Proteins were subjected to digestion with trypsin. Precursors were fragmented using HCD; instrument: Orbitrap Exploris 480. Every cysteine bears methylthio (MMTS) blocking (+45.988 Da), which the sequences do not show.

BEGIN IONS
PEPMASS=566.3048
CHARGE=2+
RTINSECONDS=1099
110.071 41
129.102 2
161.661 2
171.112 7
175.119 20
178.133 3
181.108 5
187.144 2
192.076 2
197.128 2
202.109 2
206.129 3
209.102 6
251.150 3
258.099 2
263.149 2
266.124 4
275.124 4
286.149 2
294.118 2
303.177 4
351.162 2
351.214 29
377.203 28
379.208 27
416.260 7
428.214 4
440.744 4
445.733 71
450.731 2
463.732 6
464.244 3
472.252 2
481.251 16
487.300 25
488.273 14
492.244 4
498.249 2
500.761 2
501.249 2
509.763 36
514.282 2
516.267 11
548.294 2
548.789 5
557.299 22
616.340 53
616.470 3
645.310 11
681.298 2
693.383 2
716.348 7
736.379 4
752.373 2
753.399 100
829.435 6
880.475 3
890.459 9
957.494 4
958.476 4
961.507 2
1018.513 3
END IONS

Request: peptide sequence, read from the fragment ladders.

With m/z 566.3048 and charge 2+, the precursor has a neutral mass of 1130.595 Da.

y series, reading in from the C-terminus, initial value water plus a proton (19.018):
y1 175.119: +156.101 = R
y2 303.177: +128.058 = Q
y3 416.260: +113.083 = L/I
y4 487.300: +71.040 = A
y5 616.340: +129.040 = E
y6 753.399: +137.059 = H
y7 890.459: +137.060 = H
y? 1018.513: +128.054 = a gap consistent with Q, or A + G
The whole peptide (MH+) lies 113.09 above the last y ion, matching L/I

b ions in order from the N-terminus, measured from a proton (1.007):
b2 171.112: +170.105 = a gap consistent with A + V, or G + L/I
b4 379.208: +208.096 = a gap consistent with A + H
b5 516.267: +137.059 = H
b6 645.310: +129.043 = E
b7 716.348: +71.038 = A
b8 829.435: +113.087 = L/I
b9 957.494: +128.059 = Q
From the last b ion to the whole peptide (MH+, less water): 156.10 = R

b 171.112 plus y 1018.513 differs from the neutral mass plus two protons by 57.02 = G
b 171.112 plus y 890.459 differs from the neutral mass plus two protons by 71.04 = A

Sequence matched: LGAHHEALQR (theoretical mass 1130.594 Da). The mass differences alone cannot distinguish L from I.

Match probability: 99%
Annotated peaks: {"y1 +R": 175.119, "y2 +Q": 303.177, "y3 +L": 416.260, "y4 +A": 487.300, "y5 +E": 616.340, "y6 +H": 753.399, "y6++": 377.203, "y7 +H": 890.459, "y7++": 445.733, "y8++ +A": 481.251, "y9 +G": 1018.513, "y9++": 509.763, "b2 +LG": 171.112, "b4 +AH": 379.208, "b5 +H": 516.267, "b6 +E": 645.310, "b7 +A": 716.348, "b8 +L": 829.435, "b9 +Q": 957.494, "y2-NH3": 286.149, "y6-NH3": 736.379, "y9-H2O++": 500.761, "y9-NH3++": 501.249, "a4": 351.214, "a5": 488.273, "precursor-H2O++": 557.299, "internal AH-CO": 181.108, "internal AH": 209.102, "internal GAH": 266.124, "internal HH": 275.124, "imm(H)": 110.071}